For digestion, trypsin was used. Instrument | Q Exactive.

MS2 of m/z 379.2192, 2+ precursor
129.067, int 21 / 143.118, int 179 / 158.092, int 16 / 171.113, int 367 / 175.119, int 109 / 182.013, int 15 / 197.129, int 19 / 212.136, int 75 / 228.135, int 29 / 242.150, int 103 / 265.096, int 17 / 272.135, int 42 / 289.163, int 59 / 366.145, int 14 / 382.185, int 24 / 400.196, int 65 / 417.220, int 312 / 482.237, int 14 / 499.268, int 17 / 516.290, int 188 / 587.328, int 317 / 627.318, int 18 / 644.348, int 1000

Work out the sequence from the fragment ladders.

Taking the precursor at m/z 379.2192 with its charge of 2+, we get a neutral mass of 756.424 Da.

Take water plus a proton (19.018) as the start and read the y series from the C-terminus:
y1 175.119: +156.101 = R
y2 289.163: +114.044 = N
y3 417.220: +128.057 = Q
y4 516.290: +99.070 = V
y5 587.328: +71.038 = A
y6 644.348: +57.020 = G
MH+ exceeds the last y ion by 113.08, corresponding to L/I

Stepping through the b ions from the N-terminus, beginning from a proton (1.007):
b2 171.113: +170.106 = a mass that would fit A + V, or G + L/I
b3 242.150: +71.037 = A

Assigned peptide LGAVQNR, theoretical mass 756.424 Da. The steps do not tell L from I, so the letters chosen there are not shown by the ladders.

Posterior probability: 0.99
Assignments: GA internal = 129.067, a2+ = 143.118, y1-NH3+ = 158.092, b2+ = 171.113, y1+ = 175.119, VQ internal = 228.135, b3+ = 242.150, y2-NH3+ = 272.135, y2+ = 289.163, y3-NH3+ = 400.196, y3+ = 417.220, y4-NH3+ = 499.268, y4+ = 516.290, y5+ = 587.328, y6-NH3+ = 627.318, y6+ = 644.348